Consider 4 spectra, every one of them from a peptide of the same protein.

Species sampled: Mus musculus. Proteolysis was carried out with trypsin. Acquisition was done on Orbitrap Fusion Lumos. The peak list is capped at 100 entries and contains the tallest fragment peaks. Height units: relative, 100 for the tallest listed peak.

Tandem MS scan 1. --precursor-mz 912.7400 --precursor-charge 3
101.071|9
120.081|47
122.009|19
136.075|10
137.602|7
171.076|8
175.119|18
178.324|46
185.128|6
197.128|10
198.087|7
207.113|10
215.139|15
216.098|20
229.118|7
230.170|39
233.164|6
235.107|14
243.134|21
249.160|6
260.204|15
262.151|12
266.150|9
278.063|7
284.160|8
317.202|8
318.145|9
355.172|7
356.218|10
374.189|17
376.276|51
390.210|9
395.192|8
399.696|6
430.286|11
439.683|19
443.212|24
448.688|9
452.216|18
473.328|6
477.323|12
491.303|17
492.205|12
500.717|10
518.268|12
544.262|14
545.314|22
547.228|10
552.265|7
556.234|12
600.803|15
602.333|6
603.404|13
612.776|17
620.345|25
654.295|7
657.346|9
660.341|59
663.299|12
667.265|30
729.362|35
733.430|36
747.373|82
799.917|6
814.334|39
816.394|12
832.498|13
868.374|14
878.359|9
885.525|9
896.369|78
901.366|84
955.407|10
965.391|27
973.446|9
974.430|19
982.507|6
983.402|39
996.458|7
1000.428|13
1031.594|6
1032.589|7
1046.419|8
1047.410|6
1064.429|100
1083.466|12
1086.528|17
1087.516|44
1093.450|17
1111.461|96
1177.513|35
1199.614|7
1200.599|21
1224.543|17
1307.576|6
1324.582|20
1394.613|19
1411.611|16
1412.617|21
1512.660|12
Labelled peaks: {"Q immonium": 101.071, "F immonium": 120.081, "Y immonium": 136.075, "y1": 175.119, "internal LT-18": 197.128, "internal SQ-18": 198.087, "internal SF-28": 207.113, "internal LT": 215.139, "internal SQ": 216.098, "internal LD": 229.118, "tag ion": 230.170, "internal SF": 235.107, "y2": 262.151, "internal C[+45.9877]Q": 278.063, "b1": 317.202, "y3": 390.210, "b2": 430.286, "y4": 518.268, "b3": 545.314, "b4": 660.341, "y5": 667.265, "b5-18": 729.362, "b5": 747.373, "y6": 814.334, "a6": 868.374, "b6-18": 878.359, "b6": 896.369, "y7": 901.366, "a7": 955.407, "b7-18": 965.391, "b7": 983.402, "y8-18": 1046.419, "y8-17": 1047.410, "y8": 1064.429, "a8": 1083.466, "b8-18": 1093.450, "b8": 1111.461, "y9": 1177.513, "b9": 1224.543, "b10-18": 1307.576, "y10": 1324.582, "b11-18": 1394.613, "y11": 1411.611, "b11": 1412.617, "y12": 1512.660}
Best hit: [+229.1629]-SLDDSC[+45.9877]SQLTSFLYSFC[+45.9877]QQSR
Confidence: near certain, 99%

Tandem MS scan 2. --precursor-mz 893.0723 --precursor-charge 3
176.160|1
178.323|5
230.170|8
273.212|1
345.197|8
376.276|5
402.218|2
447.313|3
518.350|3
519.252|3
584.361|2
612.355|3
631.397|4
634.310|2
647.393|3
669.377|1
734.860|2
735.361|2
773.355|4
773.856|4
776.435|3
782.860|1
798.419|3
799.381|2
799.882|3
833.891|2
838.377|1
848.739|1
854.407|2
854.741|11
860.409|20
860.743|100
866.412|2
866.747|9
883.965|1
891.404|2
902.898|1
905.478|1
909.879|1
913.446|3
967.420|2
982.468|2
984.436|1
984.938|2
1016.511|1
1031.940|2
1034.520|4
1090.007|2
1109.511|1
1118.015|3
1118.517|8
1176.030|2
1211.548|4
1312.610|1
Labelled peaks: {"tag ion": 230.170, "b1": 345.197, "y1": 376.276, "b2": 402.218, "y2": 447.313, "y3": 518.350, "a4": 584.361, "b4": 612.355, "b10-98^2+": 634.310, "y4": 647.393, "b5": 669.377, "y10^2+": 734.860, "y10^2+ isotope": 735.361, "b12-98^2+": 773.355, "b12-98^2+ isotope": 773.856, "y5": 776.435, "b6": 798.419, "y11^2+": 799.381, "y11^2+ isotope": 799.882, "y12-98^2+": 833.891, "parent-98^3+": 860.409, "y13-98^2+": 891.404, "y6": 905.478, "b7": 913.446, "b8-98": 982.468, "y15-98^2+": 984.436, "y15-98^2+ isotope": 984.938, "y7-18": 1016.511, "y7": 1034.520, "y18-98^2+": 1118.015, "y18-98^2+ isotope": 1118.517, "y9": 1312.610}
Best hit: [+229.1629]-DGPLGEDS[+79.9663]ERYDEEEEAAK[+229.1629]
Confidence: near certain, 99%

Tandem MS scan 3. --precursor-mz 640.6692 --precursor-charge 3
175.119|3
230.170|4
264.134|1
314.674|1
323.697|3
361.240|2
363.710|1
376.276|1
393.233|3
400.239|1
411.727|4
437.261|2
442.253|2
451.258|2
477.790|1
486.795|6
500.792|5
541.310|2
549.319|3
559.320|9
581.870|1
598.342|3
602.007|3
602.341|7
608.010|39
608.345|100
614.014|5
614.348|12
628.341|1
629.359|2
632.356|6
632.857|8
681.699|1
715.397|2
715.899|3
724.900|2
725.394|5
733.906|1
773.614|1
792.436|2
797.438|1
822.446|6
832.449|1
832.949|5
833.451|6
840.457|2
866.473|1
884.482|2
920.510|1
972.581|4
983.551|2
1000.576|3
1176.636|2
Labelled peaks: {"y1": 175.119, "tag ion": 230.170, "y6-98^2+": 314.674, "b3^2+": 323.697, "b4-17^2+": 363.710, "b1": 393.233, "y8-98^2+": 411.727, "b6-18^2+": 442.253, "b6^2+": 451.258, "b7^2+": 500.792, "y5-18": 541.310, "b8^2+": 549.319, "y5": 559.320, "parent-98^3+": 608.010, "y6-98": 628.341, "b3-17": 629.359, "b10-98^2+": 632.356, "b10-98^2+ isotope": 632.857, "y14-98^2+": 715.397, "y14-98^2+ isotope": 715.899, "y7-98": 725.394, "y8-98": 822.446, "b6-17": 884.482, "a7": 972.581, "b7-17": 983.551, "b7": 1000.576, "y12-98": 1176.636}
Best hit: [+229.1629]-YPRPASVPPS[+79.9663]PSLSR
Confidence: near certain, 99%

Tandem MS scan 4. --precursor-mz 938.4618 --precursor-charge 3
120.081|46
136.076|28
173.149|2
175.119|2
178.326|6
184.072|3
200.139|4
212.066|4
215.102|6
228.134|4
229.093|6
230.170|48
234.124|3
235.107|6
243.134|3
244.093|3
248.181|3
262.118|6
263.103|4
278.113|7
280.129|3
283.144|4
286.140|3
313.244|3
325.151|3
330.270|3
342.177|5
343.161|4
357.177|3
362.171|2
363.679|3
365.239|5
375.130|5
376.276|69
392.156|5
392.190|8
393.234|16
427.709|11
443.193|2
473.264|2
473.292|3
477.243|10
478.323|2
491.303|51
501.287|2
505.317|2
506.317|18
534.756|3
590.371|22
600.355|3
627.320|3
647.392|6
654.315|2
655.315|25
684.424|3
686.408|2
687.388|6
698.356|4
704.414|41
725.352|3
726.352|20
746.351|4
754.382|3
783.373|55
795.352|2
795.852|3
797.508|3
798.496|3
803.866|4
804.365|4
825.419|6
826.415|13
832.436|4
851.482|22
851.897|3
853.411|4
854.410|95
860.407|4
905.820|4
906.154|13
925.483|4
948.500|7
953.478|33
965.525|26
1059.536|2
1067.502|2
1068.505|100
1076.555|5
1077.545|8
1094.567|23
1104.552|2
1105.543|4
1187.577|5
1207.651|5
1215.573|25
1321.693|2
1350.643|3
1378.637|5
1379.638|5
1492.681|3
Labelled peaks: {"F immonium": 120.081, "Y immonium": 136.076, "internal NL-28": 200.139, "internal VD": 215.102, "internal NL": 228.134, "internal NN": 229.093, "tag ion": 230.170, "internal NF-28": 234.124, "internal DF-28": 235.107, "internal LE": 243.134, "internal EN": 244.093, "internal NF": 262.118, "internal DF": 263.103, "internal YN": 278.113, "internal AVD": 286.140, "internal NNL": 342.177, "internal GAVD": 343.161, "internal NLE": 357.177, "internal VDF": 362.171, "a1": 365.239, "y1": 376.276, "internal YNN": 392.156, "b1": 393.234, "y2-18": 473.292, "a2": 478.323, "y2": 491.303, "b2": 506.317, "y3": 590.371, "a3": 627.320, "b3": 655.315, "y4-18": 686.408, "y4-17": 687.388, "a4": 698.356, "y4": 704.414, "b4": 726.352, "b5": 783.373, "a6": 826.415, "y5": 851.482, "b6": 854.410, "a7": 925.483, "y6-17": 948.500, "b7": 953.478, "y6": 965.525, "b8": 1068.505, "y7-18": 1076.555, "y7-17": 1077.545, "y7": 1094.567, "a9": 1187.577, "y8": 1207.651, "b9": 1215.573, "y9": 1321.693, "a10": 1350.643, "b10": 1378.637, "b10 isotope": 1379.638, "b11": 1492.681}
Best hit: [+229.1629]-YLC[+45.9877]AGAVDFYNNLENFNVDK[+229.1629]
Confidence: near certain, 99%

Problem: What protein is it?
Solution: Glycogen [starch] synthase, muscle (Gys1, Q9Z1E4).

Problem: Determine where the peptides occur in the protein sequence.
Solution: YLCAGAVDFYNNLENFNVDK (212-231), SLDDSCSQLTSFLYSFCQQSR (559-579), YPRPASVPPSPSLSR (636-650), DGPLGEDSERYDEEEEAAK (665-683).

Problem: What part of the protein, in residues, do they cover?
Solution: The protein has 738 residues and they cover 75 of them (10%).